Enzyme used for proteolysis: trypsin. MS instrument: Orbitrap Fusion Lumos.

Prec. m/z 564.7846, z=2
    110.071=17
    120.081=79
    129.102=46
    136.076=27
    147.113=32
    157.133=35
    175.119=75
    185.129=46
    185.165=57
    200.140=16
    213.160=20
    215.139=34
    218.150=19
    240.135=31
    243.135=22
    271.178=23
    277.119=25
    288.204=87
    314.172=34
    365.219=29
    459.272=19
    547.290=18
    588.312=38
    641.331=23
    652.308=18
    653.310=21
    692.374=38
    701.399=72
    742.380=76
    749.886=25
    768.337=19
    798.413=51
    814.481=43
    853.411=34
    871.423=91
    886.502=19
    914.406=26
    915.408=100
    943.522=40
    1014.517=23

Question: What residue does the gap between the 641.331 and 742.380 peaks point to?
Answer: Here the gap is 101.049, a match for threonine (T) with its residue mass of 101.048.

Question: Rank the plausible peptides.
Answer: GSLETFEFAK
Assignment confidence: 99%
Alternative assignments: none close

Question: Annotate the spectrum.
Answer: imm F at 120.081; y1-H2O at 129.102; y1 at 147.113; y2-H2O at 200.140; y2 at 218.150; b3-H2O at 240.135; y3 at 365.219; y5 at 641.331; y6 at 742.380; y7-H2O at 853.411; y7 at 871.423

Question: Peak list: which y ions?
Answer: y1, y2, y3, y5, y6 and y7.

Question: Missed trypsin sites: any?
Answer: Zero missed sites.